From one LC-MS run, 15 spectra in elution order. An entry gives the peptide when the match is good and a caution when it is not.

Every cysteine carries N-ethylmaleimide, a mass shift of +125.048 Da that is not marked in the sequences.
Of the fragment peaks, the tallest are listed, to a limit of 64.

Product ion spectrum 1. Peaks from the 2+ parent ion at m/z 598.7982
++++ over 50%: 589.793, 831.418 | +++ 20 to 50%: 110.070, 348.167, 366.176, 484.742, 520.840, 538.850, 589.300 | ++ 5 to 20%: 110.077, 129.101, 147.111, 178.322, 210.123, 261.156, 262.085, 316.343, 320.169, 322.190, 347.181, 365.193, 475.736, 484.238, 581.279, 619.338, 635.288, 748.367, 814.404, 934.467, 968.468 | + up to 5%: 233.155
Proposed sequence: VEHELAQQDK
Estimated confidence: moderate
Matched peaks: imm(H) at 110.070; y1-H2O at 129.101; y1 at 147.111; b3-H2O at 348.167; b3 at 366.176; y8-H2O++ at 475.736; y8++ at 484.742; y5 at 589.300; prec-H2O++ at 589.793; y7-NH3 at 814.404; y7 at 831.418; y8 at 968.468

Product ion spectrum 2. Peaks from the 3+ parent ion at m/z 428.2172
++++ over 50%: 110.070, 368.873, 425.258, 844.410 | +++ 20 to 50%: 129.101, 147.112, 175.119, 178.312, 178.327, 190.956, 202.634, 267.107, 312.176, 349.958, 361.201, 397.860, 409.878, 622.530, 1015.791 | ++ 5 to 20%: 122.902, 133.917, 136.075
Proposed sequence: no reliable match

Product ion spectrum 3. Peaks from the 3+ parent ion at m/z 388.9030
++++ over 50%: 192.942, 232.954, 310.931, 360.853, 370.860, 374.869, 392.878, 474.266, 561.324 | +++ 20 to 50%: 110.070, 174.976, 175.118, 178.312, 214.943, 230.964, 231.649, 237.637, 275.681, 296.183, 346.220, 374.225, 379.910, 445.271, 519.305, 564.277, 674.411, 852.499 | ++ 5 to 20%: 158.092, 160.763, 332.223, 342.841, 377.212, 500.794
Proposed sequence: RRPPALPTTR
Estimated confidence: strong
Calculated mass: 1163.6887 Da
Order taken from the database: P3-L6
Matched peaks: y1-NH3 at 158.092; y1 at 175.118; y4++ at 237.637; b2-NH3 at 296.183; b6++ at 346.220; y3 at 377.212; b8++ at 445.271; y4 at 474.266; b5-NH3 at 561.324; b6-NH3 at 674.411; y8 at 852.499

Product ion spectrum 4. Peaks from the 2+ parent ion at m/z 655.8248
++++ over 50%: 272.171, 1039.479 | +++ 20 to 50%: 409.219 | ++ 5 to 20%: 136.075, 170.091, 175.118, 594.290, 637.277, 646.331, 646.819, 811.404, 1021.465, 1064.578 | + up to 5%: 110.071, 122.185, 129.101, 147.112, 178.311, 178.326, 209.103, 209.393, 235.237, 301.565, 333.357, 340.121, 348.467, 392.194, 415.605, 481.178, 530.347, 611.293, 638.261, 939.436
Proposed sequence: unknown

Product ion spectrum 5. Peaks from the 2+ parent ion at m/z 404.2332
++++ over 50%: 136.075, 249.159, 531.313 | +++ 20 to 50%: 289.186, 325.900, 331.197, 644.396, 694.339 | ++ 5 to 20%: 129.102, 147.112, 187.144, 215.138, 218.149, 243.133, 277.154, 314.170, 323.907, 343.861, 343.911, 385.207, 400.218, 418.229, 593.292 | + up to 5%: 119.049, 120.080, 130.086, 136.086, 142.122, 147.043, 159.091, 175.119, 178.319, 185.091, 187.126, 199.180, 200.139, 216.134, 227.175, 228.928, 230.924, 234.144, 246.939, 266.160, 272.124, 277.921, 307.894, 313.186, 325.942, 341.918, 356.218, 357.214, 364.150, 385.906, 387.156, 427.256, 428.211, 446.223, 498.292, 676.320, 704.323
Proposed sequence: YLIEAAK
Estimated confidence: strong
Calculated mass: 806.4538 Da
Order taken from the database: none
Matched peaks: y1-H2O at 129.102; y1-NH3 at 130.086; imm(Y) at 136.075; y1 at 147.112; internal LI-CO at 199.180; y2-H2O at 200.139; internal IE-CO at 215.138; y2 at 218.149; internal LI at 227.175; internal IE at 243.133; a2 at 249.159; y5++ at 266.160; internal EAA at 272.124; b2 at 277.154; y3 at 289.186; internal IEA at 314.170; internal LIE at 356.218; internal IEAA at 385.207; y4-H2O at 400.218; y4 at 418.229; internal LIEA at 427.256; y5 at 531.313; y6 at 644.396

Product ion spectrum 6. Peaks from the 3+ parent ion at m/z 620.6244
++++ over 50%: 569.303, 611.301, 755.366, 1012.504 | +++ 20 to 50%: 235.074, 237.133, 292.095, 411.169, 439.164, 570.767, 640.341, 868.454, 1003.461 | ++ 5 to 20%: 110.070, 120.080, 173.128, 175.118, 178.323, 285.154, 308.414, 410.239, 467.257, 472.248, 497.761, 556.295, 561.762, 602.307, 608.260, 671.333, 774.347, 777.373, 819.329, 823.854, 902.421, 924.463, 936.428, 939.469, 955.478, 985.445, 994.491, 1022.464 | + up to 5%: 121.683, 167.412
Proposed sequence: no peptide assigned

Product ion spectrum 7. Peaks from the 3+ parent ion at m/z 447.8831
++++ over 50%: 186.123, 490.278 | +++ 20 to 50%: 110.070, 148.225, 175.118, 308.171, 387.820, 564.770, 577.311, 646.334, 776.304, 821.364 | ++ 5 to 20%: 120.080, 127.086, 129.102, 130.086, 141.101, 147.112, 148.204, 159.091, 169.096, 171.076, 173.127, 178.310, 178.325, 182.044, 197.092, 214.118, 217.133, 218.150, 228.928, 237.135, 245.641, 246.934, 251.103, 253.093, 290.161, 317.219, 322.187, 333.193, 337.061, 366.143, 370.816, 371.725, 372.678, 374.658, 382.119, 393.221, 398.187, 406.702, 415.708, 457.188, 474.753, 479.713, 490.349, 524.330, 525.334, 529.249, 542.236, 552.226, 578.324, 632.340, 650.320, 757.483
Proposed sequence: no reliable match

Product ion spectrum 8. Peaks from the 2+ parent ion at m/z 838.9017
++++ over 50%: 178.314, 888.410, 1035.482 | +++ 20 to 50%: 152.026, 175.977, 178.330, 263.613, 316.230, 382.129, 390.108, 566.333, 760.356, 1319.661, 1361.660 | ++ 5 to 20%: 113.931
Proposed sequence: ASQAGNIFGAGGGAGAGEGK
Estimated confidence: weak
Matched peaks: y10 at 760.356; y12 at 888.410; y13 at 1035.482

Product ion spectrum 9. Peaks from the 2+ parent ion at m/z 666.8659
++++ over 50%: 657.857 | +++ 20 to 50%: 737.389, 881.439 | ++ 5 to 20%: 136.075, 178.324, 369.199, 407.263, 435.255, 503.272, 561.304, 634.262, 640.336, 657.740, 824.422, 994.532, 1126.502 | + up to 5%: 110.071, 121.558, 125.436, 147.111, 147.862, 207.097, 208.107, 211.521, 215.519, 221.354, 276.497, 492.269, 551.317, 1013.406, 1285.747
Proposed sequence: QPLLGSPPPPSSR
Estimated confidence: strong
Calculated mass: 1331.7197 Da
Protein match: STAS domain-containing protein (AAT19DRAFT_16202, A0A2T0A610)
Order taken from the database: Q1-L3, P8-R13
Matched peaks: b2-H2O at 208.107; y7++ at 369.199; b4-NH3 at 435.255; y6 at 640.336; prec-H2O++ at 657.857; y7 at 737.389; y8 at 824.422; y9 at 881.439; y10 at 994.532

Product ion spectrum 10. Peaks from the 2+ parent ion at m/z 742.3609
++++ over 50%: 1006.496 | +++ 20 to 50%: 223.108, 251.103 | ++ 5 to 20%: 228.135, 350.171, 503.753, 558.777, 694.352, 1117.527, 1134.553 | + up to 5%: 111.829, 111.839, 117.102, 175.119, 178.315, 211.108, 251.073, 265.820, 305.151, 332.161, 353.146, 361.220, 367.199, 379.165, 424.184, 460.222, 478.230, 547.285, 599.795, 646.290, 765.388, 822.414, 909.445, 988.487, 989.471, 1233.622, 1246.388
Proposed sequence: not identified

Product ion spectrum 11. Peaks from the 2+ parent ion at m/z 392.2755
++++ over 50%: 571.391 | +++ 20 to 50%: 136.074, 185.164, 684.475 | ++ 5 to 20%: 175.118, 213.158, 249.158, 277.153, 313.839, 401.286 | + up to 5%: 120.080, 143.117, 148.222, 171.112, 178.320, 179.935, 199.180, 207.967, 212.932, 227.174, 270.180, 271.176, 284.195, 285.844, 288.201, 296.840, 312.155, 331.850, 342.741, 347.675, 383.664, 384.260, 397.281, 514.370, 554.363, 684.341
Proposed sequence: VLGLILR
Estimated confidence: weak
Other contenders: VLGLLIR [weak]
Leucine and isoleucine cannot be told apart here.
Matched peaks (top candidate): internal LG-CO at 143.117; internal LG at 171.112; y1 at 175.118; a2 at 185.164; internal LI-CO at 199.180; b2 at 213.158; internal LI at 227.174; b3 at 270.180; y2-NH3 at 271.176; internal LGL at 284.195; y2 at 288.201; y6++ at 342.741; y3-NH3 at 384.260; internal LGLI at 397.281; y3 at 401.286; y4 at 514.370; y5-NH3 at 554.363; y5 at 571.391; y6 at 684.475

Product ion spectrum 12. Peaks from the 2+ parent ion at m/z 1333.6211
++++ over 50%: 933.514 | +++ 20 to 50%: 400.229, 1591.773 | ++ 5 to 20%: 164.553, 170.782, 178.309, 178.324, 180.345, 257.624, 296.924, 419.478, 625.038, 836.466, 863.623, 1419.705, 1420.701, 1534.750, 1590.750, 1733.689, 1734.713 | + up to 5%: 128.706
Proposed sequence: ETDASGSSDLLGGGPSGGGMPPPLEPQR
Estimated confidence: weak
Matched peaks: y3 at 400.229; y7 at 836.466; y8 at 933.514; y14 at 1419.705; y14 iso1 at 1420.701

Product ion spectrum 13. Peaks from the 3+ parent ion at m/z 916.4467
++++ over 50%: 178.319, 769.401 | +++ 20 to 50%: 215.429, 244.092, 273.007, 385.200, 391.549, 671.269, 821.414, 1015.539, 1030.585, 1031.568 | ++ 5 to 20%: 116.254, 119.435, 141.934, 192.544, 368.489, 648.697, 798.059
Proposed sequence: no confident match

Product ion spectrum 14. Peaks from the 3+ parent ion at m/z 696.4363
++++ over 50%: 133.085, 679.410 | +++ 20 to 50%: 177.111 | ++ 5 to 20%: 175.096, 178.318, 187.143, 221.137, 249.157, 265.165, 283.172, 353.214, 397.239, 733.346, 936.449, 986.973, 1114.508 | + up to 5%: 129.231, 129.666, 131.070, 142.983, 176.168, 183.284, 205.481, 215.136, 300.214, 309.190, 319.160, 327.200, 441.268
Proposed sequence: no peptide assigned

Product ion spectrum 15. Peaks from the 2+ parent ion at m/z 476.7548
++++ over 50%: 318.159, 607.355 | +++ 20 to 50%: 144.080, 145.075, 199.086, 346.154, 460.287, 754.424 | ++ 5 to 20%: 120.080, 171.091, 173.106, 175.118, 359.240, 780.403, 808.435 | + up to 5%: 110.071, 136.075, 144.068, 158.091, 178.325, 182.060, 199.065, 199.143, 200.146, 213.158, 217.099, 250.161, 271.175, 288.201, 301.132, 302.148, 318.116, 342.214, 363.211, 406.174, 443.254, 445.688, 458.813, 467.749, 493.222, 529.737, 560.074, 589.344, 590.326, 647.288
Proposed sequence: (ac)-M(ox)FRTALR
Estimated confidence: moderate
Matched peaks: imm(F) at 120.080; y1-NH3 at 158.091; y1 at 175.118; y2-NH3 at 271.175; y2 at 288.201; y3-NH3 at 342.214; y3 at 359.240; y4 at 460.287; prec-H2O++ at 467.749; b3 at 493.222

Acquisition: The study's record names Yarrowia lipolytica and Rhodotorula toruloides. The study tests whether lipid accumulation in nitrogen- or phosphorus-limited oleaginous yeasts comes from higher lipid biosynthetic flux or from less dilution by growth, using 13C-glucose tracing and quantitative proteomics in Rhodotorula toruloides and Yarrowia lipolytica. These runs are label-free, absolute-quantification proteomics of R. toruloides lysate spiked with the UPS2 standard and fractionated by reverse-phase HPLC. The sample: strain: IFO0880; material: cells; method: label-free data-dependent acquisition, Orbitrap Fusion Lumos. Proteins were subjected to digestion with trypsin. Fragmentation by HCD.